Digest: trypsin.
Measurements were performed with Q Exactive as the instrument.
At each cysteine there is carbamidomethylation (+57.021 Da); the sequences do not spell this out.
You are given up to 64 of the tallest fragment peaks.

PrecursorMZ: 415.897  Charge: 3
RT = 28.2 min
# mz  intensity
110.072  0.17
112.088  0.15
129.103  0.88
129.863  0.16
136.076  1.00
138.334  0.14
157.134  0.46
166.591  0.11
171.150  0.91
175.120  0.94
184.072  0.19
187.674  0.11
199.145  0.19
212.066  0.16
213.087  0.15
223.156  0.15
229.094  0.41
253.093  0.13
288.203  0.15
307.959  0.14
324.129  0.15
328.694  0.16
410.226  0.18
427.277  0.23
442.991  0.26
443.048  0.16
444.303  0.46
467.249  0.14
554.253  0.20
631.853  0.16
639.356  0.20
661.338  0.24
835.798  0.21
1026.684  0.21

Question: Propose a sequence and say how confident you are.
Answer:
1. VVNNYPDIRR (0.99)

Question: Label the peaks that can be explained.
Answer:
136.08	immonium Y
175.12	y1
171.15	a2
444.30	y3
229.09	NN internal
427.28	y3-NH3
639.36	y5-NH3
199.15	b2
410.23	y6²⁺
328.69	y5²⁺
112.09	immonium R-NH3
213.09	PD internal
467.25	y7²⁺

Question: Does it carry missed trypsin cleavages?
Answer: Missed sites: 1, after R9.

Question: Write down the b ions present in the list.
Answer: b2.